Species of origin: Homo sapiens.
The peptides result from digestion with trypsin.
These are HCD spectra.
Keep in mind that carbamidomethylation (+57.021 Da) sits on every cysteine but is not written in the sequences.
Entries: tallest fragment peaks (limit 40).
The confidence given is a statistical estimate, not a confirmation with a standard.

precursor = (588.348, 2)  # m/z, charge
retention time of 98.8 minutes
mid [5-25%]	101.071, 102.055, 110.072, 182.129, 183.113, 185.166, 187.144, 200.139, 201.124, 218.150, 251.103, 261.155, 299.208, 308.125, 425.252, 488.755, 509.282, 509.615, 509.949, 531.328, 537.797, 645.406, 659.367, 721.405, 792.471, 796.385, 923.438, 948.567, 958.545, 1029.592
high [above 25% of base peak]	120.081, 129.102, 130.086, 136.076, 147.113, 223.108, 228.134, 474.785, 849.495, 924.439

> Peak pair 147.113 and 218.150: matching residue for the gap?
Gap: 71.037 | Match: alanine (A) | Residue mass: 71.037

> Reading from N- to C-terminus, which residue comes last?
Lysine, written K.

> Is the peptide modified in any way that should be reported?
Modifications to report: none.

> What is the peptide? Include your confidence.
GGLVGFSRALAK 99%

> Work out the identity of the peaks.
imm F at 120.081, y1-H2O at 129.102, y1-NH3 at 130.086, y1 at 147.113, a3 at 200.139, y2-NH3 at 201.124, y2 at 218.150, b3 at 228.134, y8^2+ at 425.252, y9^2+ at 474.785, y10^2+ at 531.328, y6 at 645.406, y7 at 792.471, y8 at 849.495, y9 at 948.567, b10 at 958.545, b11 at 1029.592

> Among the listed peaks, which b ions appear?
b3, b10 and b11.

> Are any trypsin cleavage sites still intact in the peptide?
The chain stayed uncut after R8, which makes 1.

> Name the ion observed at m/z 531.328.
m/z 531.328 is identified as y10^2+, representing the last 10 residues (LVGFSRALAK), charge 2+.